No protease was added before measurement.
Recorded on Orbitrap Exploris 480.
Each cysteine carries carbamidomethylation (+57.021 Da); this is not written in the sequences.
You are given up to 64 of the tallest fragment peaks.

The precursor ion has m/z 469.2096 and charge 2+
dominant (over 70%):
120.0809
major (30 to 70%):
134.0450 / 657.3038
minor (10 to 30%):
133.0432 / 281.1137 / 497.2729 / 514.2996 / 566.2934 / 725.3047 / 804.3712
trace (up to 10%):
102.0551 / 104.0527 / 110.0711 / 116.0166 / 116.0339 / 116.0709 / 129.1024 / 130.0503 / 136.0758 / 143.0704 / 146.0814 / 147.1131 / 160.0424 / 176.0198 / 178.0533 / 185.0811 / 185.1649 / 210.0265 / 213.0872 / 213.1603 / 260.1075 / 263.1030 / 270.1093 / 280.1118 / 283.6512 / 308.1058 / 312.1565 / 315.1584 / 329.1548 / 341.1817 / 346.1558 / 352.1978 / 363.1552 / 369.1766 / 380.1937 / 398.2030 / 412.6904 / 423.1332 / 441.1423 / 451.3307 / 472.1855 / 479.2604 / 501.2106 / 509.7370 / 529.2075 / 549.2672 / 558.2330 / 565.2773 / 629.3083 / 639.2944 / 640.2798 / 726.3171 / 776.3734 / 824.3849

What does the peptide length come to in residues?
8 residues long.

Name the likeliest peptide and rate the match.
KGPDVCFD (98%)

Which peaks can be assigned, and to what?
120.0809 = imm(F), 657.3038 = b6, 134.0450 = y1, 497.2729 = b5, 281.1137 = y2, 133.0432 = imm(C(cam)), 804.3712 = b7, 398.2030 = b4, 280.1118 = int CF-CO, 329.1548 = b6++, 629.3083 = a6, 380.1937 = b4-H2O, 776.3734 = a7, 441.1423 = y3, 116.0339 = y1-H2O, 369.1766 = int GPDV, 308.1058 = int CF, 639.2944 = b6-H2O, 472.1855 = int PDVC, 640.2798 = b6-NH3, 479.2604 = b5-H2O, 423.1332 = y3-H2O, 312.1565 = int PDV, 263.1030 = y2-H2O, 260.1075 = int VC, 270.1093 = int GPD, 213.0872 = int PD

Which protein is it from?
Voltage-dependent calcium channel subunit alpha-2/delta-1 (CACNA2D1, P54289), residues 1054 to 1061.